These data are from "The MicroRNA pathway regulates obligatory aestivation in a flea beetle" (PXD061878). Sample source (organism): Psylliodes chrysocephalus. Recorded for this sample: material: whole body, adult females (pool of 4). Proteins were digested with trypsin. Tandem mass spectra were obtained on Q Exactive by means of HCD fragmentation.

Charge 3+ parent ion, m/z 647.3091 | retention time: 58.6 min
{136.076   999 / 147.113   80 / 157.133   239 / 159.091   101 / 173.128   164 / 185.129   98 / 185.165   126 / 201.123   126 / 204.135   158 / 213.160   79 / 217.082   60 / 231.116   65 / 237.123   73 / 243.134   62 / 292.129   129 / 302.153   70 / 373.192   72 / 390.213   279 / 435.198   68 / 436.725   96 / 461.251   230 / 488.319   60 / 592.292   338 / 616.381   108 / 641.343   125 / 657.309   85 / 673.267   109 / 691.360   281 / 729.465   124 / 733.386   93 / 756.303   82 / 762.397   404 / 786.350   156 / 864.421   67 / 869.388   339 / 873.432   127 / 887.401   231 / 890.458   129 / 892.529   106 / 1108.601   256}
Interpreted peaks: imm(Y) = 136.076, y7 = 762.397, b8-H2O = 869.388, y5 = 592.292, y6 = 691.360, y3 = 390.213, b8 = 887.401, y4 = 461.251, y2 = 204.135, b7 = 786.350, y8 = 890.458, int(YQ) = 292.129, y8-NH3 = 873.432, int(PETSEE) = 673.267, imm(W) = 159.091, b6 = 657.309, y1 = 147.113, y3-NH3 = 373.192, int(AVM) = 302.153, int(VM) = 231.116, int(SE) = 217.082
Interpretation: IPETSEETYQAVMAWGK
Reliability: 99%
Runners-up: -
Calculated mass: 1938.9033 Da; Precursor mass error: +1.1 ppm; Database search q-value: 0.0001; Protein: 3-hydroxyacyl-CoA dehydrogenase (PSYICH_LOCUS1880, A0A9P0CG67); Neutral mass: 1938.905 Da; Residues whose order the peaks leave open: I1-E6